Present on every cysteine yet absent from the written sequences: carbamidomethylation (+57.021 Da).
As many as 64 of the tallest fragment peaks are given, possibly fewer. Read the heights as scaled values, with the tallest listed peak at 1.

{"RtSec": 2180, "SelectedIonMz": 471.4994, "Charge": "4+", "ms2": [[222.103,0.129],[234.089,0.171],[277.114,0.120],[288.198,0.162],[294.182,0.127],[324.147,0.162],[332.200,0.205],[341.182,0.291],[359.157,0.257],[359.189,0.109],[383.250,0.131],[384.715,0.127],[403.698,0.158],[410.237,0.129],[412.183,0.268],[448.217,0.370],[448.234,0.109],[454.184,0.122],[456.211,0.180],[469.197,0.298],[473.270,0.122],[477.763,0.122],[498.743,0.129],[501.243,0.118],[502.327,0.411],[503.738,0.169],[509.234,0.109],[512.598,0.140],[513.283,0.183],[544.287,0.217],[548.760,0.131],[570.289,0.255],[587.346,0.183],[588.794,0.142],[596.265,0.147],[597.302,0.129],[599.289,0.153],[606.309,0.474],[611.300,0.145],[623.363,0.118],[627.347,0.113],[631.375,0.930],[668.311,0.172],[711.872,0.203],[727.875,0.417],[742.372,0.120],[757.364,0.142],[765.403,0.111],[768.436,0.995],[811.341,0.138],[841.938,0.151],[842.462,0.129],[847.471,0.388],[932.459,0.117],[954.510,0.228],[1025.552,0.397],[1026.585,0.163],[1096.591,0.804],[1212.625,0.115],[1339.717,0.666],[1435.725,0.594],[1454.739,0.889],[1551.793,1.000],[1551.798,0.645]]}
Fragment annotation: [(288.198, "y2 +LR"), (502.327, "y4 +TI"), (631.375, "y5 +E"), (768.436, "y6 +H"), (384.715, "y6 2+"), (954.510, "y7 +W"), (477.763, "y7 2+"), (1025.552, "y8 +A"), (513.283, "y8 2+"), (1096.591, "y9 +A"), (606.309, "y10 2+ +D"), (1339.717, "y11 +K"), (1454.739, "y12 +D"), (727.875, "y12 2+"), (1551.793, "y13 +P"), (332.200, "b3 +LAF"), (570.289, "b15 3+"), (597.302, "y10-H2O 2+"), (324.147, "internal WH"), (341.182, "internal PDK"), (359.157, "internal DKD"), (456.211, "internal PDKD")]
Top hit: LAFPDKDAAWHETILR
Certainty: 0.99
Elemental formula: C87H131N23O24
Bond coverage: 12 of 15
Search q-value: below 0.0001
Protein match: Lipid A biosynthesis lauroyl acyltransferase (CCNA_02333, A0A0H3C8T4)
Protein positions: 63-78
Observed mass: 1881.968 Da

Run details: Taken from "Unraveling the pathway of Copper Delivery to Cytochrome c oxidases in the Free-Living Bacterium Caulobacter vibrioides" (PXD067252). Organism: Caulobacter vibrioides NA1000. Experimental condition: strain: NA1000; material: whole cells. Protein digestion was performed with trypsin. Spectra from timsTOF Pro.